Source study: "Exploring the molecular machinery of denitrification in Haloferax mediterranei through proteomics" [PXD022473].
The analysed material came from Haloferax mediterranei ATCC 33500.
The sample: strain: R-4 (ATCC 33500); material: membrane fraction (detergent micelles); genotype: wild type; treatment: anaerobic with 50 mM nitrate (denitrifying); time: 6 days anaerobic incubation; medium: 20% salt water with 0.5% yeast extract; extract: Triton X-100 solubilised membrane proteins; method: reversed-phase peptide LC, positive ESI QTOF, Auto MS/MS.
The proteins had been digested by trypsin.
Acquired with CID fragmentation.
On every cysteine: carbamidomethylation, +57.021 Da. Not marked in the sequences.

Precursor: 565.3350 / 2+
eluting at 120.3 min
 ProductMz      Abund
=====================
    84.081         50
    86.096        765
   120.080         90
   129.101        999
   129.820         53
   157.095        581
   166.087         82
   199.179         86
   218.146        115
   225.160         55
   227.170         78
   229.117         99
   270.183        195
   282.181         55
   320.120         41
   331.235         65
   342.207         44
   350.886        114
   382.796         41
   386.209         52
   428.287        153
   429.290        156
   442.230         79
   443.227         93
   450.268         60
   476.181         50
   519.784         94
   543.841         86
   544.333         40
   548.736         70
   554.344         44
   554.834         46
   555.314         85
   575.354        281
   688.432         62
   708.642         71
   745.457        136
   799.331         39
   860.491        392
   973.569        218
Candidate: (+43.01)-ILDGLFPIAK
Confidence: 85%
Monoisotopic mass: 1128.6543 Da
Share of listed intensity explained: 75%
Bond coverage: 8 of 9
Protein: A-type ATP synthase subunit A (atpA, I3R1D1)
Location: 221-230
Taxon: Haloferax mediterranei
Ion assignments:
y2: 218.15
y3: 331.24
y4: 428.29
y5: 575.35
y6: 688.43
y7: 745.46
y8: 860.49
y9: 973.57
b1: 157.10
b2: 270.18
b4: 442.23
b5: 555.31
a1: 129.10
internal-LD: 229.12
internal-PIA: 282.18
immonium K-NH3: 84.08
immonium L/I: 86.10
immonium F: 120.08